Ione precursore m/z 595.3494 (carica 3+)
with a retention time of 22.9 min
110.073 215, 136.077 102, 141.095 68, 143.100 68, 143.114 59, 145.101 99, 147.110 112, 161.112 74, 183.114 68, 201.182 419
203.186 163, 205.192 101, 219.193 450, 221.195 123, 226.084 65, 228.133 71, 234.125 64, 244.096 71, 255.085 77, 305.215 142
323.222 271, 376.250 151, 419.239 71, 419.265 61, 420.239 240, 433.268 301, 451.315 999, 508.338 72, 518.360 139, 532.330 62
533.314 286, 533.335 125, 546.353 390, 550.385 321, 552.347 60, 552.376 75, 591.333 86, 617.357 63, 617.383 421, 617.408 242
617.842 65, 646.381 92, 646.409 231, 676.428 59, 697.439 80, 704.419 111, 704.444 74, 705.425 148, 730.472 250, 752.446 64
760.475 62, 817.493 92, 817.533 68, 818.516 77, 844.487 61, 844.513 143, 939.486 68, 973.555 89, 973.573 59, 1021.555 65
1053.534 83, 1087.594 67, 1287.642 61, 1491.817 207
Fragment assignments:
mz,ion
451.32,y1 +K[iTRAQ8plex]
550.39,y2 +V
376.25,b1 +[iTRAQ8plex]-A
433.27,b2 +G
546.35,b3 +I
617.38,b4 +A
730.47,b5 +L
844.51,b6 +N
973.56,b7 +E
1087.59,b8 +N
518.36,a3
Putative IDs:
#1 [iTRAQ8plex]-AGIALNENFVK[iTRAQ8plex] (0.99)
Elemental formula: C67[13C]14H134N20[15N]2O22
Calculated monoisotopic mass: 1783.0453 Da
Error: -10.6 ppm
Explained intensity: 35%
Bonds covered: 10 of 10
Protein: Glyceraldehyde-3-phosphate dehydrogenase (Ahy_A10g050542, A0A445B9L1)
Protein positions: 303-313
Observed mass: 1783.026 Da
Order taken from the database: none

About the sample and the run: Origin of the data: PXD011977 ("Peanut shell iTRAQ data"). This sample is of Arachis hypogaea origin. The peptides result from digestion with trypsin. Spectra were acquired on TripleTOF 5600.